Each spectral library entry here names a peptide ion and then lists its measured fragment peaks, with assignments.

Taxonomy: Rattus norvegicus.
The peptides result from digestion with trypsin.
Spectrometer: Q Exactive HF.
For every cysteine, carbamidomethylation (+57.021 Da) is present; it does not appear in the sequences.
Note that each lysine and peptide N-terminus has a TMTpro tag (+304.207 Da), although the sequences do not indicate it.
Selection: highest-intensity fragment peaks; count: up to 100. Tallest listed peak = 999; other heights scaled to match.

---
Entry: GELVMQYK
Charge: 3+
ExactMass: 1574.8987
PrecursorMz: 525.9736
peaks:
  - [1208.715, 122]
  - [1207.708, 31]
  - [1179.713, 134]
  - [1070.649, 692]
  - [1047.575, 52]
  - [1042.654, 73]
  - [1026.659, 10]
  - [1023.589, 25]
  - [1021.581, 12]
  - [1019.578, 21]
  - [999.612, 308]
  - [971.618, 68]
  - [962.530, 20, "b6"]
  - [910.514, 123]
  - [909.511, 17]
  - [900.545, 231]
  - [881.517, 18]
  - [873.482, 43, "y4"]
  - [872.548, 25]
  - [856.453, 13, "y4-NH3"]
  - [843.488, 22]
  - [840.484, 21]
  - [839.480, 13]
  - [838.436, 43]
  - [837.433, 22]
  - [834.471, 110, "b5"]
  - [814.493, 12]
  - [806.476, 14, "a5"]
  - [778.535, 72]
  - [742.442, 104, "y3"]
  - [725.415, 176, "y3-NH3"]
  - [724.431, 91, "y3-H2O"]
  - [708.390, 23]
  - [703.431, 708, "b4"]
  - [702.428, 52]
  - [675.436, 138, "a4"]
  - [674.434, 10]
  - [665.451, 105]
  - [638.382, 15]
  - [622.389, 13]
  - [614.383, 426, "y2"]
  - [613.381, 24]
  - [604.362, 999, "b3"]
  - [603.360, 78]
  - [578.327, 54]
  - [576.367, 174, "a3"]
  - [575.365, 11]
  - [564.404, 71]
  - [518.308, 27]
  - [491.278, 596, "b2"]
  - [490.276, 41]
  - [463.283, 74, "a2"]
  - [461.305, 11]
  - [451.320, 594, "y1"]
  - [450.317, 31]
  - [450.274, 11]
  - [440.283, 71]
  - [433.273, 40]
  - [419.726, 11]
  - [418.299, 50]
  - [404.280, 16]
  - [388.288, 36]
  - [362.236, 43, "b1"]
  - [323.225, 26]
  - [307.695, 21, "y2²⁺"]
  - [305.214, 100, "whole tag"]
  - [264.134, 13]
  - [260.106, 70, "MQ internal"]
  - [247.108, 83]
  - [246.124, 19]
  - [243.080, 21]
  - [233.180, 57]
  - [232.177, 32]
  - [231.116, 10, "VM internal"]
  - [230.170, 76]
  - [223.155, 18]
  - [217.140, 24]
  - [209.103, 11]
  - [203.121, 19, "VM-CO internal"]
  - [199.181, 10]
  - [187.144, 17]
  - [181.108, 21]
  - [175.119, 21]
  - [159.092, 13]
  - [155.118, 18]
  - [149.074, 87]
  - [136.076, 218, "immonium Y"]
  - [120.081, 23]
  - [119.049, 14]
  - [110.071, 554]
Confidence in the match: 99%

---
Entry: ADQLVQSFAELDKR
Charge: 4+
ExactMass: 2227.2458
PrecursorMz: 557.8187
peaks:
  - [1496.837, 126, "y10"]
  - [1397.771, 372, "y9"]
  - [1380.745, 156, "y9-NH3"]
  - [1378.755, 69]
  - [1339.715, 79]
  - [1335.702, 64]
  - [1269.722, 18]
  - [1269.712, 302, "y8"]
  - [1251.705, 16, "y8-H2O"]
  - [1249.616, 18]
  - [1240.645, 199]
  - [1237.635, 167]
  - [1223.623, 174]
  - [1219.612, 115]
  - [1202.590, 33]
  - [1181.677, 224]
  - [1139.580, 14]
  - [1112.587, 104]
  - [1109.576, 153]
  - [1091.554, 25]
  - [1035.611, 127, "y6"]
  - [1025.555, 52]
  - [1022.543, 36]
  - [964.574, 57, "y5"]
  - [947.546, 16, "y5-NH3"]
  - [879.492, 15]
  - [875.474, 19]
  - [835.531, 18, "y4"]
  - [831.489, 73, "b5"]
  - [818.504, 15, "y4-NH3"]
  - [776.463, 57]
  - [773.345, 17]
  - [767.458, 20]
  - [748.467, 17]
  - [732.421, 538, "b4"]
  - [731.415, 48]
  - [715.394, 29, "b4-NH3"]
  - [704.425, 144, "a4"]
  - [702.447, 25]
  - [687.399, 16]
  - [681.870, 19]
  - [680.397, 42]
  - [677.396, 62]
  - [659.441, 51]
  - [649.384, 15]
  - [619.337, 999, "b3"]
  - [618.334, 83]
  - [607.421, 67, "y2"]
  - [590.394, 21, "y2-NH3"]
  - [580.341, 101]
  - [550.341, 27]
  - [546.357, 64]
  - [538.352, 35]
  - [537.349, 24]
  - [508.305, 222]
  - [491.278, 396, "b2"]
  - [490.274, 32]
  - [477.287, 20]
  - [452.283, 25]
  - [451.320, 43]
  - [450.295, 63]
  - [447.285, 86]
  - [446.285, 31]
  - [436.253, 24]
  - [429.256, 15]
  - [418.297, 42]
  - [418.270, 34, "y4²⁺"]
  - [417.177, 15]
  - [388.288, 26]
  - [376.251, 122, "b1"]
  - [368.124, 14]
  - [349.150, 19]
  - [348.256, 29, "a1"]
  - [332.109, 24]
  - [323.224, 15]
  - [310.172, 27]
  - [304.213, 299, "y2²⁺"]
  - [303.713, 33]
  - [278.113, 49]
  - [253.093, 35]
  - [235.108, 17, "SF internal"]
  - [233.180, 23]
  - [232.177, 15]
  - [230.170, 39]
  - [228.134, 32, "VQ internal"]
  - [227.175, 16]
  - [216.098, 22, "QS internal"]
  - [207.113, 31, "SF-CO internal"]
  - [201.087, 17, "AE internal"]
  - [199.180, 34]
  - [199.071, 17]
  - [198.087, 25, "QS-H2O internal"]
  - [185.165, 23]
  - [175.119, 63, "y1"]
  - [171.076, 21]
  - [159.092, 72]
  - [136.076, 60]
  - [120.081, 120, "immonium F"]
  - [117.102, 24]
  - [110.071, 93]
Confidence in the match: 99%

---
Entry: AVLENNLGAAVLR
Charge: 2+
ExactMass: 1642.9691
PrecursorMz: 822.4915
peaks:
  - [1643.977, 999, "precursor"]
  - [1626.953, 38]
  - [1512.840, 77]
  - [1486.852, 637]
  - [1482.839, 549]
  - [1468.829, 75]
  - [1465.817, 46]
  - [1414.816, 30]
  - [1411.806, 35]
  - [1344.712, 10]
  - [1339.770, 34]
  - [1268.733, 87, "y12"]
  - [1257.714, 20, "b10"]
  - [1186.677, 13, "b9"]
  - [1169.665, 93, "y11"]
  - [1115.639, 34, "b8"]
  - [1098.612, 17, "b8-NH3"]
  - [1058.620, 31, "b7"]
  - [1056.580, 56, "y10"]
  - [945.533, 59, "b6"]
  - [927.538, 80, "y9"]
  - [910.512, 13, "y9-NH3"]
  - [831.489, 19, "b5"]
  - [813.491, 28, "y8"]
  - [796.468, 13, "y8-NH3"]
  - [717.447, 32, "b4"]
  - [699.452, 19, "y7"]
  - [692.342, 13]
  - [588.404, 37, "b3"]
  - [586.367, 21, "y6"]
  - [475.320, 61, "b2"]
  - [451.320, 18]
  - [447.325, 11, "a2"]
  - [440.282, 14]
  - [376.252, 81, "b1"]
  - [348.257, 29, "a1"]
  - [323.225, 28]
  - [305.215, 29, "whole tag"]
  - [271.177, 16, "y2-NH3"]
  - [233.180, 19]
  - [230.170, 29]
  - [212.103, 11]
  - [175.119, 71, "y1"]
  - [138.055, 11]
  - [120.081, 16]
  - [110.071, 33]
Confidence in the match: 99%

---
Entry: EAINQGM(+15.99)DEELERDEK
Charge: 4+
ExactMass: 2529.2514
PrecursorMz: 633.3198
peaks:
  - [1813.848, 57]
  - [1717.821, 66]
  - [1716.830, 25]
  - [1670.783, 38, "y11"]
  - [1613.764, 24, "y10"]
  - [1606.788, 209, "y11-CH4SO"]
  - [1549.761, 63, "y10-CH4SO"]
  - [1476.714, 26]
  - [1466.727, 158, "y9"]
  - [1351.702, 134, "y8"]
  - [1333.697, 40, "y8-H2O"]
  - [1309.604, 85]
  - [1305.593, 64]
  - [1289.573, 43]
  - [1276.670, 52]
  - [1265.662, 135]
  - [1222.659, 96, "y7"]
  - [1194.576, 61]
  - [1191.566, 50]
  - [1176.561, 28]
  - [1109.537, 160]
  - [1105.522, 127]
  - [1093.617, 79, "y6"]
  - [1062.525, 77]
  - [1037.541, 106]
  - [1020.512, 28]
  - [1009.545, 69]
  - [992.519, 69]
  - [980.532, 30, "y5"]
  - [945.459, 38]
  - [933.480, 32]
  - [924.456, 999]
  - [923.456, 27]
  - [917.502, 25, "b6"]
  - [900.474, 25, "b6-NH3"]
  - [896.461, 141]
  - [879.435, 55]
  - [862.495, 559]
  - [860.481, 28, "b5"]
  - [851.489, 39, "y4"]
  - [845.468, 78]
  - [833.357, 34]
  - [827.455, 56]
  - [810.413, 438]
  - [805.401, 40]
  - [782.418, 952]
  - [767.330, 23]
  - [765.442, 137]
  - [748.415, 131]
  - [747.432, 36]
  - [734.415, 393]
  - [732.420, 126, "b4"]
  - [701.358, 35]
  - [696.399, 142]
  - [695.391, 35, "y3"]
  - [679.373, 99]
  - [651.378, 920]
  - [637.384, 506]
  - [636.380, 31]
  - [618.378, 326, "b3"]
  - [605.394, 25]
  - [590.383, 83, "a3"]
  - [580.362, 118, "y2"]
  - [562.352, 33, "y2-H2O"]
  - [533.337, 66]
  - [519.346, 28]
  - [505.294, 717, "b2"]
  - [504.289, 23]
  - [487.284, 65, "b2-H2O"]
  - [477.299, 85, "a2"]
  - [462.231, 46]
  - [451.320, 287, "y1"]
  - [450.297, 44]
  - [434.257, 326, "b1"]
  - [433.273, 114]
  - [418.298, 26]
  - [406.261, 41, "a1"]
  - [391.212, 60]
  - [388.288, 91]
  - [374.219, 52]
  - [339.698, 33]
  - [325.691, 56]
  - [323.225, 141]
  - [322.222, 30]
  - [317.680, 32]
  - [316.096, 25]
  - [305.214, 154, "whole tag"]
  - [283.140, 33]
  - [267.172, 27]
  - [233.180, 76]
  - [232.177, 36]
  - [230.170, 108]
  - [226.118, 139]
  - [226.082, 37]
  - [200.139, 24]
  - [198.123, 57]
  - [175.119, 23]
  - [136.076, 26]
  - [115.086, 119]
  - [110.071, 75]
Confidence in the match: 99%

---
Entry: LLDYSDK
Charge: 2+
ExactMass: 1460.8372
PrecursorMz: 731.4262
peaks:
  - [1602.815, 31]
  - [1584.803, 53]
  - [1515.782, 61]
  - [1461.842, 999, "precursor"]
  - [1400.756, 29]
  - [1372.751, 35]
  - [1333.719, 16]
  - [1330.706, 31]
  - [1304.719, 781]
  - [1301.688, 113]
  - [1300.707, 983]
  - [1286.702, 105]
  - [1283.690, 75]
  - [1282.700, 18]
  - [1274.693, 17]
  - [1271.683, 16]
  - [1244.666, 41]
  - [1232.682, 68]
  - [1229.672, 63]
  - [1214.666, 15]
  - [1211.654, 12]
  - [1157.638, 80]
  - [1145.596, 97]
  - [1141.567, 27]
  - [1119.641, 22]
  - [1101.630, 15]
  - [1075.553, 33]
  - [1068.533, 45]
  - [1054.538, 13]
  - [1044.553, 197, "y6"]
  - [1029.543, 62]
  - [1028.560, 14]
  - [1018.593, 12]
  - [1016.554, 25]
  - [1011.532, 252, "b6"]
  - [1000.511, 23]
  - [931.469, 174, "y5"]
  - [905.509, 22]
  - [896.505, 79, "b5"]
  - [887.427, 26]
  - [884.415, 19]
  - [877.494, 29]
  - [868.509, 14, "a5"]
  - [855.408, 12]
  - [851.393, 16]
  - [835.466, 39]
  - [834.465, 14]
  - [816.442, 313, "y4"]
  - [809.473, 133, "b4"]
  - [790.464, 21]
  - [781.479, 40, "a4"]
  - [775.345, 12]
  - [771.333, 19]
  - [722.420, 27, "precursor-H2O²⁺"]
  - [714.374, 15]
  - [713.442, 48]
  - [703.462, 59]
  - [701.444, 12]
  - [687.464, 12]
  - [660.320, 20]
  - [655.305, 33]
  - [653.379, 153, "y3"]
  - [646.410, 455, "b3"]
  - [644.423, 218]
  - [616.428, 36]
  - [566.347, 90, "y2"]
  - [531.382, 125, "b2"]
  - [531.339, 118]
  - [503.343, 38]
  - [451.320, 331, "y1"]
  - [440.283, 19]
  - [418.298, 324, "b1"]
  - [418.256, 80]
  - [416.262, 40]
  - [390.304, 122, "a1"]
  - [388.288, 58]
  - [348.256, 17]
  - [323.225, 57]
  - [305.214, 186, "whole tag"]
  - [304.230, 13]
  - [298.103, 12]
  - [251.204, 11]
  - [248.194, 14]
  - [235.119, 12]
  - [233.180, 97]
  - [232.177, 59]
  - [230.170, 153]
  - [214.071, 39]
  - [205.082, 15]
  - [187.071, 20]
  - [179.170, 25]
  - [178.166, 13]
  - [176.160, 12]
  - [175.119, 33]
  - [174.153, 13]
  - [168.065, 23]
  - [148.060, 30]
  - [136.076, 23, "immonium Y"]
  - [120.081, 20]
  - [110.071, 116]
Confidence in the match: 99%